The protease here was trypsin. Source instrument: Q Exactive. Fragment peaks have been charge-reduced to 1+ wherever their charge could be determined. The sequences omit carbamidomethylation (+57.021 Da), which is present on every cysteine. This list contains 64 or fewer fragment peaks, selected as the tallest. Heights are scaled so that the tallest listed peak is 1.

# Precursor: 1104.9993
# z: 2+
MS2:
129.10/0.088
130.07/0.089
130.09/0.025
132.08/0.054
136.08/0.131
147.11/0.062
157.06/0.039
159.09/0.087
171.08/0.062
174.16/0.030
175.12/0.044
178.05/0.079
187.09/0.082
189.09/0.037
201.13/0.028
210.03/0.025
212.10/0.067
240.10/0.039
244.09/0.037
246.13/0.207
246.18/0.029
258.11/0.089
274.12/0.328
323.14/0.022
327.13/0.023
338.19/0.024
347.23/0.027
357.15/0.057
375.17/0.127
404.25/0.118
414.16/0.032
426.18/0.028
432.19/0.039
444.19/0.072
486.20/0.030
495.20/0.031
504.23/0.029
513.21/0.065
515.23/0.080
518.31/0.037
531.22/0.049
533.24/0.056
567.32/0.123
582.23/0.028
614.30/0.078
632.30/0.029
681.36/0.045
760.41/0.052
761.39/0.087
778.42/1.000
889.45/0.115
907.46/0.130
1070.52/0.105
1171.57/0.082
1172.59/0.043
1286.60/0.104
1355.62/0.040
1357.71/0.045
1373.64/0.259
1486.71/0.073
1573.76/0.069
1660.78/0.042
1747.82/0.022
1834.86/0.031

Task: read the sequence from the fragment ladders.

With a charge of 2+, the precursor at m/z 1104.9993 amounts to 2207.984 Da as a neutral molecule.

For the y series, read from the C-terminus and start from water plus a proton (19.018):
y1 147.11: +128.09 = K
y2 246.18: +99.07 = V
y3 347.23: +101.05 = T
y4 404.25: +57.02 = G
y5 567.32: +163.07 = Y
y6 681.36: +114.04 = N
y7 778.42: +97.06 = P
y8 907.46: +129.04 = E
y9 1070.52: +163.06 = Y
y10 1171.57: +101.05 = T
y11 1286.60: +115.03 = D
y12 1373.64: +87.04 = S
y13 1486.71: +113.07 = L/I
y15 1660.78: +174.07 = tentatively S + S
y16 1747.82: +87.04 = S
y17 1834.86: +87.04 = S
Final y -> MH+: 374.13 = a gap (residues unknown)

From the N-terminus, the b series, with one proton (1.007) as its origin:
b2 274.12: +273.11 = perhaps C(+57.02) + L/I, or S + W (order unknown)
b3 375.17: +101.05 = T

What the steps support is [gap 273.11]TSS[gap 174.07]LSDTYEPNYGTVK; they leave the rest open. L = Leu or Ile.

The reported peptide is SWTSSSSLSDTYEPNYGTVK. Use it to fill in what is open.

The gap of 273.11 is SW, calculated 273.111.
The gap of 174.07 is SS, calculated 174.064.
Its calculated mass is 2207.986 Da, and the precursor gives 2207.984.

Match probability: 99%
Fragment annotation:
147.11  y1
246.18  y2
347.23  y3
404.25  y4
567.32  y5
681.36  y6
778.42  y7
907.46  y8
1070.52  y9
1171.57  y10
1286.60  y11
1373.64  y12
1486.71  y13
1573.76  y14
1660.78  y15
1747.82  y16
1834.86  y17
274.12  b2
375.17  b3
129.10  y1-18
130.09  y1-17
760.41  y7-18
761.39  y7-17
889.45  y8-18
1355.62  y12-18
357.15  b3-18
444.19  b4-18
531.22  b5-18
246.13  a2
171.08  internal TS-18
189.09  internal TS
201.13  internal SL
212.10  internal PN
533.24  internal PNYGT
632.30  internal PNYGTV
136.08  immonium Y
159.09  immonium W